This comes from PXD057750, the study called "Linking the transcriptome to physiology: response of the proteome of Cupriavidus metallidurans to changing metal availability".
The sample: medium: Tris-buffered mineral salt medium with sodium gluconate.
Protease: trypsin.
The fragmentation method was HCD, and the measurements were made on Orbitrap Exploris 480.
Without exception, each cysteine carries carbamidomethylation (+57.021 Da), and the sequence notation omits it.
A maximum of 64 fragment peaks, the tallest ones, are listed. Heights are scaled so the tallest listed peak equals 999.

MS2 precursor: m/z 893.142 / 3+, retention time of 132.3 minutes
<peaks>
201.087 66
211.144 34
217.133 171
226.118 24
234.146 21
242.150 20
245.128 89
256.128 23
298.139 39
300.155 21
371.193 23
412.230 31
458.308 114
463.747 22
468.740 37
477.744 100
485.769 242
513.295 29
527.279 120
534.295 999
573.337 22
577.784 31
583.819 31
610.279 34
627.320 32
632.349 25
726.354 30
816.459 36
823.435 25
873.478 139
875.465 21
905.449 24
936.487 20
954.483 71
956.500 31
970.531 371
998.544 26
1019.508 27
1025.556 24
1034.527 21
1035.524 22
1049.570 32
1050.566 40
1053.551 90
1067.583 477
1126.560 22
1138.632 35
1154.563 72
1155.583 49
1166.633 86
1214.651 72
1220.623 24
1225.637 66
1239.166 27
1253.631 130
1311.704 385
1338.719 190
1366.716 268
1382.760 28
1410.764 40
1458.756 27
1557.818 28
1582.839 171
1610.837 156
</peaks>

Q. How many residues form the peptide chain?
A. The peptide has 27 residues.

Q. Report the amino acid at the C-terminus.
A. R, arginine.

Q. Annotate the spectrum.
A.
b2	201.087
internal PI	211.144
internal PF-CO	217.133
internal PF	245.128
internal PAS	256.128
b3	298.139
y4	458.308
y10 2+	485.769
y11 2+	534.295
y5	573.337
b12 2+	577.784
b13 2+	627.320
b8	726.354
y8	816.459
y9	873.478
b10	936.487
y10	970.531
y11-H2O	1049.570
y11-NH3	1050.566
y11	1067.583
a12	1126.560
b12	1154.563
y12	1214.651
a13	1225.637
y25 2+	1239.166
b13	1253.631
y13	1311.704
a14	1338.719
b14	1366.716
a16	1582.839
b16	1610.837

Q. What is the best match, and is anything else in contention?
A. AEPASGGRPISMVLPFPPGGSVDIVAR
Estimated confidence: 0.99

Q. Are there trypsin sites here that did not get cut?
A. No missed sites.